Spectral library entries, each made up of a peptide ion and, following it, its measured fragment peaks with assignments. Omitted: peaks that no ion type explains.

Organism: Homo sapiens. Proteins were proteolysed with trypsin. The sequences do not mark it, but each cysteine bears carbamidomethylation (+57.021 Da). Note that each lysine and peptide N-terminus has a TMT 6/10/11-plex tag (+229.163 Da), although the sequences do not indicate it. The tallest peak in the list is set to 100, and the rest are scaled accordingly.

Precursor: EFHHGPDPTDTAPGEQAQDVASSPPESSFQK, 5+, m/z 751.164
<pre>
(120.081,62) = immonium F
(155.081,33) = int(GP)
(157.097,12) = int(SP-CO)
(167.082,3) = int(SP-H2O)
(167.118,6) = int(PP-CO)
(171.113,6) = int(VA)
(185.092,8) = int(SP)
(187.071,5) = int(GE)
(187.108,16) = int(DV-CO)
(195.087,6) = int(HG)
(195.113,20) = int(PP)
(199.108,24) = int(PT)
(200.103,11) = int(QA)
(213.087,8) = int(PD)
(215.102,9) = int(DV)
(227.103,31) = int(PE)
(230.170,53) = cleaved tag
(240.098,12) = int(EQ-H2O)
(244.093,11) = int(QD)
(244.157,8) = y(2)-NH3²⁺
(258.108,5) = int(EQ)
(270.108,8) = int(GPD)
(284.124,29) = int(PGE)
(286.140,8) = int(DVA)
(296.124,13) = int(DPT-H2O)
(314.135,14) = int(DPT)
(315.129,13) = int(GEQ)
(324.155,22) = int(PPE)
(326.205,6) = y(3)²⁺
(331.218,17) = a(1)
(343.161,6) = int(QDV)
(359.212,37) = b(1)
(376.275,78) = y(1)
(407.167,10) = int(HGPD)
(411.186,12) = int(PDPT)
(412.182,24) = int(PGEQ)
(478.286,11) = a(2)
(483.219,9) = int(PGEQA)
(486.324,7) = y(2)-H2O
(487.307,24) = y(2)-NH3
(504.334,75) = y(2)
(506.281,27) = b(2)
(525.253,23) = b(7)²⁺
(526.284,9) = y(7)²⁺
(565.806,8) = y(8)-H2O²⁺
(574.811,100) = y(8)²⁺
(611.278,3) = int(PGEQAQ)
(615.344,18) = a(3)
(643.339,34) = b(3)
(651.403,36) = y(3)
(681.816,11) = b(10)²⁺
(723.337,15) = b(11)-H2O²⁺
(738.435,17) = y(4)
(758.855,17) = b(12)-H2O²⁺
(767.860,32) = b(12)²⁺
(780.397,17) = b(4)
(825.466,22) = y(5)
(837.418,7) = b(5)
(844.896,6) = b(14)²⁺
(909.419,12) = b(15)²⁺
(954.507,6) = y(6)
(973.446,7) = b(16)²⁺
(973.949,15) = b(16)²⁺ 13C
(1008.963,6) = b(17)²⁺
(1049.498,23) = b(7)
(1051.564,15) = y(7)
(1130.507,12) = b(19)²⁺
(1148.614,8) = y(8)
</pre>
Confidence in the match: almost certain, 99%

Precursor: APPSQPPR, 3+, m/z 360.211
<pre>
(158.092,9) = y(1)-NH3
(175.119,17) = y(1)
(230.170,89) = cleaved tag
(255.145,14) = y(2)-NH3
(272.171,5) = y(2)
(273.212,29) = a(1)
(301.207,44) = b(1)
(352.198,15) = y(3)-NH3
(369.224,14) = y(3)
(389.714,5) = y(7)²⁺
(398.259,8) = b(2)
(539.814,100) = prec²⁺
(564.334,2) = b(4)-H2O
(584.315,2) = y(5)
(681.366,5) = y(6)
(710.403,9) = b(5)
(778.420,24) = y(7)
</pre>
Confidence in the match: almost certain, 98%

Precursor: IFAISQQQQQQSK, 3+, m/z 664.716
<pre>
(120.081,4) = immonium F
(230.170,100) = cleaved tag
(315.259,31) = a(1)
(343.254,42) = b(1)
(344.157,3) = int(SQQ)
(351.211,3) = y(4)-H2O²⁺
(376.275,19) = y(1)
(385.185,2) = int(QQQ)
(415.239,2) = y(5)-H2O²⁺
(445.297,1) = y(2)-H2O
(462.327,6) = a(2)
(463.307,33) = y(2)
(490.322,44) = b(2)
(533.365,6) = a(3)
(561.359,46) = b(3)
(574.338,5) = y(3)-NH3
(591.366,17) = y(3)
(646.447,2) = a(4)
(674.443,22) = b(4)
(701.416,1) = y(4)-H2O
(702.401,4) = y(4)-NH3
(719.426,11) = y(4)
(743.464,4) = b(5)-H2O
(761.476,10) = b(5)
(830.458,3) = y(5)-NH3
(847.482,6) = y(5)
(871.522,4) = b(6)-H2O
(889.534,5) = b(6)
(958.516,1) = y(6)-NH3
(975.542,4) = y(6)
(996.567,63) = prec²⁺
(1017.591,3) = b(7)
(1103.598,1) = y(7)
(1145.647,4) = b(8)
(1231.659,1) = y(8)
(1301.659,1) = y(9)-NH3
(1318.691,5) = y(9)
(1502.810,1) = y(11)
(1649.875,1) = y(12)
</pre>
Confidence in the match: almost certain, 99%

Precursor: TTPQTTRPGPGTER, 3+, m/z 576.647
<pre>
(157.108,7) = y(1)-H2O
(158.092,14) = y(1)-NH3
(175.119,100) = y(1)
(230.170,80) = cleaved tag
(303.223,28) = a(1)
(304.161,7) = y(2)
(331.218,42) = b(1)
(357.182,8) = y(7)²⁺
(404.271,10) = a(2)
(414.255,9) = b(2)-H2O
(432.265,43) = b(2)
(508.290,15) = b(7)²⁺
(559.282,10) = y(5)
(570.643,16) = prec-H2O³⁺
(616.306,6) = y(6)
(648.834,7) = y(12)²⁺
(657.376,10) = b(4)
(696.332,7) = y(7)-NH3
(713.357,53) = y(7)
(758.424,6) = b(5)
(777.411,12) = b(13)²⁺
(777.910,13) = b(13)²⁺ 13C
(842.451,10) = b(6)-NH3
(852.430,6) = y(8)-NH3
(864.466,89) = prec²⁺
(998.545,6) = b(7)-NH3
(1279.637,8) = y(12)-NH3
</pre>
Confidence in the match: almost certain, 99%